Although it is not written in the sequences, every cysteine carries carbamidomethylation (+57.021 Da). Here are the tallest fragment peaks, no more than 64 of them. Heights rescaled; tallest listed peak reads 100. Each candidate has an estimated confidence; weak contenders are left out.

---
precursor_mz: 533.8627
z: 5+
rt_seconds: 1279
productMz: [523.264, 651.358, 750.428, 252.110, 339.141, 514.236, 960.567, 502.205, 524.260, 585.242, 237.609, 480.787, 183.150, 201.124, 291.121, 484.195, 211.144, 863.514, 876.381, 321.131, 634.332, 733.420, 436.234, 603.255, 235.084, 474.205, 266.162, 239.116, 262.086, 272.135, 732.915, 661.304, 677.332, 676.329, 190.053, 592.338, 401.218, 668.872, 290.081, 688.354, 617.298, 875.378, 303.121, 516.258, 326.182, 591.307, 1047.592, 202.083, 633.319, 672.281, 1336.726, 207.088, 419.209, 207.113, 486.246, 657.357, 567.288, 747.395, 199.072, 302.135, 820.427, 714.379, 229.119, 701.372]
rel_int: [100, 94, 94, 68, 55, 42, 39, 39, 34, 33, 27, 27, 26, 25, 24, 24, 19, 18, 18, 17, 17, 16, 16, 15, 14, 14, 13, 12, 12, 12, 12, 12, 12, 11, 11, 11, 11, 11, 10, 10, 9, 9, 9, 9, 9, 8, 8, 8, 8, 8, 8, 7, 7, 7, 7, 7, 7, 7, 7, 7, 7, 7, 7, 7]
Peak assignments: y3 +FNR = 436.234; y4 +S = 523.264; y5 +K = 651.358; y5^2+ = 326.182; y6 +V = 750.428; y7 +I = 863.514; y8 +P = 960.567; y8^2+ = 480.787; y9 +S = 1047.592; y12 +TST = 1336.726; y12^2+ = 668.872; y13^2+ +K = 732.915; y18^3+ = 688.354; b2 +HN = 252.110; b3 +S = 339.141; b4 +Y = 502.205; b5 +T = 603.255; b5^2+ = 302.135; y2-NH3 = 272.135; y3-NH3 = 419.209; y5-NH3 = 634.332; b2-NH3 = 235.084; b3-H2O = 321.131; b4-H2O = 484.195; b5-H2O = 585.242; internal PI-CO = 183.150; internal NS = 202.083; internal PI = 211.144; internal TH = 239.116; internal TC = 262.086; internal HK = 266.162; internal CE = 290.081; y13^2+ iso1 = 733.420
Suggested sequence: HNSYTCEATHKTSTSPIVKSFNR
Probability correct: 99%
Lower-ranked matches: none in contention
Modified residues: only the fixed ones
Share of listed intensity explained: 69%
Cleavages seen: 13 of 22
Precursor neutral mass: 2664.277 Da
Residues whose order the peaks leave open: H1-N2, C6-H10, T12-T14, F21-R23

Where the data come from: The peptides result from digestion with trypsin. How were the spectra acquired? On Q Exactive, using HCD.